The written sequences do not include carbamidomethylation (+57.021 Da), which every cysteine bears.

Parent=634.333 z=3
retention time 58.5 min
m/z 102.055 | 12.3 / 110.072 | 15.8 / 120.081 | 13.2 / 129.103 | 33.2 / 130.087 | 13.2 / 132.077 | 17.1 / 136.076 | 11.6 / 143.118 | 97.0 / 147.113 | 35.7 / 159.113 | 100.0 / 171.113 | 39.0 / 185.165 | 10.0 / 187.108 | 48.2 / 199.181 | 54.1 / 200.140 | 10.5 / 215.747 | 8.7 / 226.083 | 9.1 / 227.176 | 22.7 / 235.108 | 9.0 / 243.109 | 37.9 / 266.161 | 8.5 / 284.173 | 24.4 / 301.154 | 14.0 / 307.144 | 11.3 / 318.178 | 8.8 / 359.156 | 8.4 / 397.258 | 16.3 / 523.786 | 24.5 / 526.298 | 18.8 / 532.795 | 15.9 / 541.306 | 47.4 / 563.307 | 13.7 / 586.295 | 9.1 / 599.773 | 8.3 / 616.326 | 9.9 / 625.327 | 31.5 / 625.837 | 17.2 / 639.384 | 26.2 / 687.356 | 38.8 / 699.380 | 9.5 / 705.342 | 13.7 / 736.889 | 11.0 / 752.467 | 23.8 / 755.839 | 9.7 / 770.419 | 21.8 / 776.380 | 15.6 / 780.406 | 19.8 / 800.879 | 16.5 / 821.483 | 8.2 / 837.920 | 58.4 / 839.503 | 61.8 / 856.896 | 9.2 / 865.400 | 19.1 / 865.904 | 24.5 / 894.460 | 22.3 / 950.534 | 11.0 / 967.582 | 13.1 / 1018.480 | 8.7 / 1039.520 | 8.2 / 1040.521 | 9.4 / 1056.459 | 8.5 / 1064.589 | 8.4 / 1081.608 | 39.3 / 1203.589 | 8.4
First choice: TREAQLALGNAAADATEAK 0.90
Modifications: none | Bond coverage: 7 of 18 | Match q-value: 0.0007 | From protein: Laminin subunit gamma-1 (Lamc1, P02468) | Position in protein: 1403-1421
Peak annotations:
147.11: y1
705.34: y7
776.38: y8
1018.48: y11
586.30: b5
699.38: b6
770.42: b7
563.31: b11^2+
129.10: y1-H2O
130.09: y1-NH3
200.14: y2-H2O
102.06: immonium E

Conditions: In terms of species, the sample is from Mus musculus. Sample conditions: genotype: wild type; health: healthy. Digestion protease: trypsin. How were the spectra acquired? On Q Exactive HF-X, using HCD.